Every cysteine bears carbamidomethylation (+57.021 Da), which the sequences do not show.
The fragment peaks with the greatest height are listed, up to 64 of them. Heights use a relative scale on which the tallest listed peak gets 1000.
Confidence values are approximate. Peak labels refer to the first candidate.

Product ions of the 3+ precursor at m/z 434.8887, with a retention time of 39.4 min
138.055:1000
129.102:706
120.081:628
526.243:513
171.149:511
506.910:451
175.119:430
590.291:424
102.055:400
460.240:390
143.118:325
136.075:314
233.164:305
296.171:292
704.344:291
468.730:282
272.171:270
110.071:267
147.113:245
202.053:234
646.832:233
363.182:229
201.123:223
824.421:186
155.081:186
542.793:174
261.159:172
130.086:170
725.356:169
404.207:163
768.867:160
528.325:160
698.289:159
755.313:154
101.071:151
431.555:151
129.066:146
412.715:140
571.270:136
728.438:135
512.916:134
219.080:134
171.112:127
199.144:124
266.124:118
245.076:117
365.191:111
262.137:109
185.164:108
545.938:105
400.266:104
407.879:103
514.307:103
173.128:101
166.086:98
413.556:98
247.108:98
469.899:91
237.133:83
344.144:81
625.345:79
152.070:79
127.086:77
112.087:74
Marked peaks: 147.113 (y1 +K), 262.137 (y2 +D), 363.182 (y3 +T), 460.240 (y4 +P), 725.356 (y6 +HQ), 824.421 (y7 +V), 412.715 (y7++), 542.793 (y9++ +FI), 219.080 (b2 +AM[Oxidation]), 129.102 (y1-H2O), 130.086 (y1-NH3), 571.270 (y5-NH3), 404.207 (y7-NH3++), 155.081 (b2-CH4SO), 413.556 (p-CH4SO+++), 365.191 (internal-VHQ), 101.071 (imm Q), 110.071 (imm H), 120.081 (imm F)
ID: AM[Oxidation]FIVHQPTDK - very high, 99%
PTMs: oxidation on M2; Chemical formula: C58H91N15O17S; Theoretical neutral mass: 1301.6438 Da; Precursor error: +0.4 ppm; Share of listed intensity explained: 31%; Bond coverage: 7 of 10; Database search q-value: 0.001; Source protein: Ribulose bisphosphate carboxylase small subunit, chloroplastic (RBCS, A0A176WD83); Protein positions: 172-182; Species: Marchantia polymorpha; Residues the ladder does not order: A1-M2, F3-I4, H6-Q7

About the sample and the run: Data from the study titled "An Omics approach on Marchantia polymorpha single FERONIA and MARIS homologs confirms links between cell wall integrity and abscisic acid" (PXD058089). The biological material was derived from Marchantia polymorpha. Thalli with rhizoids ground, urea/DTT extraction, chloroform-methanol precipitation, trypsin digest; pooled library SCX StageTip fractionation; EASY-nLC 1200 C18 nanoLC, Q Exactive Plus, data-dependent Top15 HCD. Conditions of this sample: run type: fraction series; material: thallus with rhizoids; pooled conditions: Tak-1, Tak-2, Mpfer-1, Mpmri-1; extract: strong cation exchange fractionation; fraction: SCX fraction 8. Cleaved with trypsin. Fragment spectra were generated by HCD and measured on Q Exactive Plus.